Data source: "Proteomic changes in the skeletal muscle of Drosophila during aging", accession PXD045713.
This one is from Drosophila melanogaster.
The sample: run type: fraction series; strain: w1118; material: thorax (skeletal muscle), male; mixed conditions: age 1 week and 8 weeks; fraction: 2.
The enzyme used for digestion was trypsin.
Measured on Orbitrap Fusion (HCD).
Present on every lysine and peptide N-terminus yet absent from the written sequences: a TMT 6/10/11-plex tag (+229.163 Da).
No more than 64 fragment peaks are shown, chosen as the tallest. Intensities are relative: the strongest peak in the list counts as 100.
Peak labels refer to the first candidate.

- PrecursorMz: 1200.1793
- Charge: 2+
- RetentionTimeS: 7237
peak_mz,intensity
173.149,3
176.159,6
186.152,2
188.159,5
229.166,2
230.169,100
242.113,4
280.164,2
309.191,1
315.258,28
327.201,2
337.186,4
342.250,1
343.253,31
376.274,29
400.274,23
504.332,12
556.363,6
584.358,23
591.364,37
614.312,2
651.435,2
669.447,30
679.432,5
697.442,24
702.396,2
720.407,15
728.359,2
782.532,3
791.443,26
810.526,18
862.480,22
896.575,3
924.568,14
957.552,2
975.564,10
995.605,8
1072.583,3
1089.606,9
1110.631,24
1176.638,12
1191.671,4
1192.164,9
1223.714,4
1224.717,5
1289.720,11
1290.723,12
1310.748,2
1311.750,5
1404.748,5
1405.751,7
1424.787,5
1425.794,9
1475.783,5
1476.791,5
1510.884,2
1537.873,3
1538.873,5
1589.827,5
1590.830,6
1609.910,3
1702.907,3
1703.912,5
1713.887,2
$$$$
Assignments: 230.169 is intact tag; 242.113 is internal-GPS; 315.258 is a1; 343.253 is b1; 376.274 is y1; 400.274 is b2; 504.332 is y2; 556.363 is a4; 584.358 is b4; 591.364 is y3; 669.447 is a5; 679.432 is b5-H2O; 697.442 is b5; 702.396 is y4-H2O; 720.407 is y4; 782.532 is a6; 791.443 is y5; 810.526 is b6; 862.480 is y6; 896.575 is a7; 924.568 is b7; 957.552 is y7-H2O; 975.564 is y7; 995.605 is b8; 1072.583 is y8-NH3; 1089.606 is y8; 1110.631 is b9; 1176.638 is y9; 1191.671 is p-NH3^2+; 1192.164 is p-NH3^2+ 13C; 1223.714 is b10; 1224.717 is b10 13C; 1289.720 is y10; 1290.723 is y10 13C; 1310.748 is b11; 1404.748 is y11; 1405.751 is y11 13C; 1424.787 is b12; 1425.794 is b12 13C; 1475.783 is y12; 1476.791 is y12 13C; 1537.873 is b13; 1538.873 is b13 13C; 1589.827 is y13; 1590.830 is y13 13C; 1702.907 is y14; 1703.912 is y14 13C
Call: IGPSILNADLSNLAAESQK
Estimated confidence: confident
Next best: n/a
Molecular formula: C99[13C]8H181N25[15N]2O34
Precursor mass error: -1.4 ppm
Matched intensity: 94%
Backbone bonds with an ion: 17 of 18
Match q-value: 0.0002
Species: Drosophila melanogaster
Precursor neutral mass: 2398.344 Da